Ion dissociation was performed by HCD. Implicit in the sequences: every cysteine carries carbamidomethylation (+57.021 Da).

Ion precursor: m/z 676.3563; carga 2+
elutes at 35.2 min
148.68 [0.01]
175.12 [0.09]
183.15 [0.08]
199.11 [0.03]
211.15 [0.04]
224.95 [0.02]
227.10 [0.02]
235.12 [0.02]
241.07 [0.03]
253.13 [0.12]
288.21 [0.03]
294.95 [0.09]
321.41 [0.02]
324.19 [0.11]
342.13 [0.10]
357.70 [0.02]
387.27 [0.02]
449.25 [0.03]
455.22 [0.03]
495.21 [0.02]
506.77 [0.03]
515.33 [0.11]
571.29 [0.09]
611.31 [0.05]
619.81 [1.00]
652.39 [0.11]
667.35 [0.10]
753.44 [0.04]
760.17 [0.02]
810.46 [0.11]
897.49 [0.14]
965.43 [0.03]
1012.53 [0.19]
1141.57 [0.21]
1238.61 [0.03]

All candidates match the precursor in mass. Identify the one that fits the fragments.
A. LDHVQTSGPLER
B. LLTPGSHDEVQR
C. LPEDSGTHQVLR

Option C, LPEDSGTHQVLR. Ion matches (b and y): 3 for A, 3 for B and 18 for C.

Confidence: 0.99
Peak assignments:
m/z 175.12: y1
m/z 183.15: a2
m/z 199.11: internal-PE-CO
m/z 211.15: b2
m/z 227.10: internal-PE
m/z 288.21: y2
m/z 342.13: internal-PED
m/z 387.27: y3
m/z 449.25: y8^2+
m/z 455.22: b4
m/z 506.77: y9^2+
m/z 515.33: y4
m/z 571.29: y10^2+
m/z 611.31: y11-NH3^2+
m/z 619.81: y11^2+
m/z 652.39: y5
m/z 667.35: prec-H2O^2+
m/z 753.44: y6
m/z 810.46: y7
m/z 897.49: y8
m/z 965.43: b9
m/z 1012.53: y9
m/z 1141.57: y10
m/z 1238.61: y11